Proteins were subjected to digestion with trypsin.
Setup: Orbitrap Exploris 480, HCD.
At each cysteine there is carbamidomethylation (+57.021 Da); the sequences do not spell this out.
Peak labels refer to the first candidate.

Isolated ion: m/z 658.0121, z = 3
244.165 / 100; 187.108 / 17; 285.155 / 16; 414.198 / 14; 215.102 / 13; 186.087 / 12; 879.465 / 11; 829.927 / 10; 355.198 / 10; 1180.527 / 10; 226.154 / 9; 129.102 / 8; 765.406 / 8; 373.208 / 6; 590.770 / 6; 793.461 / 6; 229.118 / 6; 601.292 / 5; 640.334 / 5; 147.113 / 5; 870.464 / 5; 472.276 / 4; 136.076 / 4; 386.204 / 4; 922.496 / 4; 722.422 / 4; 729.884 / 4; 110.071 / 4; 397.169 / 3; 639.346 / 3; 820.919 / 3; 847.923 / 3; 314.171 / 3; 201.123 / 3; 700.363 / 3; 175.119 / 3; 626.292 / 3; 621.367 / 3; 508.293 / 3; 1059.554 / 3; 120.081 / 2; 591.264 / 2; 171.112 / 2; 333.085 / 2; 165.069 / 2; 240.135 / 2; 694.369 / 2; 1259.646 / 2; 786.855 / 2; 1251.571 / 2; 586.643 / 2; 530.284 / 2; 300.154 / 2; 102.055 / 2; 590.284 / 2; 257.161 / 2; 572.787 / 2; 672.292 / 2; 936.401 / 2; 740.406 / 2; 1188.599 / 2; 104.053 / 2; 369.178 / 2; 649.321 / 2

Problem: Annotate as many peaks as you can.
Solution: y1 +R = 175.119, y4 +AYV = 508.293, y5 +L = 621.367, y6 +T = 722.422, y7 +A = 793.461, y8 +E = 922.496, y9 +H = 1059.554, y9++ = 530.284, y10 +E = 1188.599, y11 +A = 1259.646, y12++ +K = 694.369, y13++ +A = 729.884, y14++ +A = 765.406, y15++ +E = 829.927, y16++ +V = 879.465, y16+++ = 586.643, b2 +DV = 215.102, b3 +V = 314.171, b11++ = 590.284, y2-NH3 = 257.161, y15-H2O++ = 820.919, y16-H2O++ = 870.464, a2 = 187.108, int(VEA) = 300.154, Imm-E = 102.055, Imm-H = 110.071, Imm-Y = 136.076

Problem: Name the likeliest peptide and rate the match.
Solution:
#1 DVVEAAKAEHEATLAYVR	0.99
Likely co-fragmented peptide: IGTEGTYAPFTYHDESGK (3+, m/z 658.30): y1 = 147.113, b2 = 171.112, y6 = 672.292, y8 = 936.401, y10 = 1180.527, y11 = 1251.571